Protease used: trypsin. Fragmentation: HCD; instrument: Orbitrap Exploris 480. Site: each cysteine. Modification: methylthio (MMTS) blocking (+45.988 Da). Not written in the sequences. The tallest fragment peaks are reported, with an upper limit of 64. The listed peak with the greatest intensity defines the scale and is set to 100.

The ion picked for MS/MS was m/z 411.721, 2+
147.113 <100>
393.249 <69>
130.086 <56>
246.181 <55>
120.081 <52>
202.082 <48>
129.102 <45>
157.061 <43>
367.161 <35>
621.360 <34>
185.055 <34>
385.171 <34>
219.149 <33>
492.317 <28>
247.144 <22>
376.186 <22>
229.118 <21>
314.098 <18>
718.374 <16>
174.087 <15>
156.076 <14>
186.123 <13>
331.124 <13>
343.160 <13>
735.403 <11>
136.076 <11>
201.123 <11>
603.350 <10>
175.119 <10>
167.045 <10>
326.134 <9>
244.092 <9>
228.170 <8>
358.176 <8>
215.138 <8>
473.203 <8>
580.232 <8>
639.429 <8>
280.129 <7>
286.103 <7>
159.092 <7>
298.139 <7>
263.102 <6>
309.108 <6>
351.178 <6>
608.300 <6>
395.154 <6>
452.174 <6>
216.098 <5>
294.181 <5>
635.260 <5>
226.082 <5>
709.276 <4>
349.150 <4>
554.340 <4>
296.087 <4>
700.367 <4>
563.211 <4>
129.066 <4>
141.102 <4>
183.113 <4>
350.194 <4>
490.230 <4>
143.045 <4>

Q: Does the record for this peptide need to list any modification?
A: No, none.

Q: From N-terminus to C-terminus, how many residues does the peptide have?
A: It has 7 residues.

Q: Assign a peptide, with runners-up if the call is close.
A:
1. SNEVFVK 0.99

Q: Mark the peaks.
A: 147.11: y1; 246.18: y2; 393.25: y3; 492.32: y4; 621.36: y5; 735.40: y6; 202.08: b2; 331.12: b3; 129.10: y1-H2O; 130.09: y1-NH3; 228.17: y2-H2O; 603.35: y5-H2O; 718.37: y6-NH3; 185.06: b2-NH3; 314.10: b3-NH3; 174.09: a2; 201.12: EV-CO internal; 216.10: NE-CO internal; 219.15: VF-CO internal; 226.08: NE-H2O internal; 229.12: EV internal; 244.09: NE internal; 247.14: VF internal; 343.16: NEV internal; 358.18: EVF-H2O internal; 376.19: EVF internal; 490.23: NEVF internal; 120.08: imm. F

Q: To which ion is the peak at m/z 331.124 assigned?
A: The peak at m/z 331.124 comes from b3, that is, the first 3 residues (SNE), charge 1+.

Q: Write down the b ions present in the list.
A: b2 and b3.

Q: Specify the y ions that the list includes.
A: y1, y2, y3, y4, y5 and y6.

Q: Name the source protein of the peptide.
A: Fructose-1,6-bisphosphatase, cytosolic (AXG93_4491s1030, A0A176WS00), residues 80 to 86.